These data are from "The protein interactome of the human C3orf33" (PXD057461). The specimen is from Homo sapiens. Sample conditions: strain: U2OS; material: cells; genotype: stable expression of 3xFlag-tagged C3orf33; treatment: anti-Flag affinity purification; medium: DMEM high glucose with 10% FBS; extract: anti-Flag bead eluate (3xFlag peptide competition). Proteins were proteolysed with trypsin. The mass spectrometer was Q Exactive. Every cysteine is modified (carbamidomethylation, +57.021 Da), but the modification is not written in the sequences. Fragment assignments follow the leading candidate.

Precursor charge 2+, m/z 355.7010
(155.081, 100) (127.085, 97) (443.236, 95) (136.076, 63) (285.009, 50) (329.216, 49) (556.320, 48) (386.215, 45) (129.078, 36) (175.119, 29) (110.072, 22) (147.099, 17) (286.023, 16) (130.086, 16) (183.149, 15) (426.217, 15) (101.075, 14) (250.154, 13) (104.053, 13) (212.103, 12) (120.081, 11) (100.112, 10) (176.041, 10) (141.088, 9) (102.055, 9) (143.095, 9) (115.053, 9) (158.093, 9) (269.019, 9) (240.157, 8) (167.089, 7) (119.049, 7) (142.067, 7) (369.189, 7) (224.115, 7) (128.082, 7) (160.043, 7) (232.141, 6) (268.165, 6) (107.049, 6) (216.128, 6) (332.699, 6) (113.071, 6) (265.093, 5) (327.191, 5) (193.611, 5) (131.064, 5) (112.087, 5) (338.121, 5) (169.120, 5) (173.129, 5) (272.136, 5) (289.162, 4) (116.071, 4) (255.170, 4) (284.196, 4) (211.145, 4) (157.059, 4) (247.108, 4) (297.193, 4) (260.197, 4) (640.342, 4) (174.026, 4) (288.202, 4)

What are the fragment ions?
155.08 b2 | 127.09 a2 | 443.24 y5 | 556.32 y6 | 386.22 y4 | 175.12 y1 | 183.15 int(PL-CO) | 250.15 b3-H2O | 212.10 int(GPG) | 158.09 y1-NH3 | 369.19 y4-NH3 | 232.14 y2 | 268.17 b3 | 327.19 y7^2+ | 193.61 y4^2+ | 112.09 immonium R-NH3 | 272.14 y3-NH3 | 289.16 y3 | 211.15 int(PL)

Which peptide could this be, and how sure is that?
GPLGPGGR, probability 0.99

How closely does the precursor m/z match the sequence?
Calc. m/z 355.7008, error +0.5 ppm.

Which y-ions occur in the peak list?
y1, y2, y3, y4, y5, y6 and y7.

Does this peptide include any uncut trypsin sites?
No site was missed.

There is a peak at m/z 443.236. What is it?
The peak at m/z 443.236 is the ion y5, which here means the last 5 residues (GPGGR), charge 1+.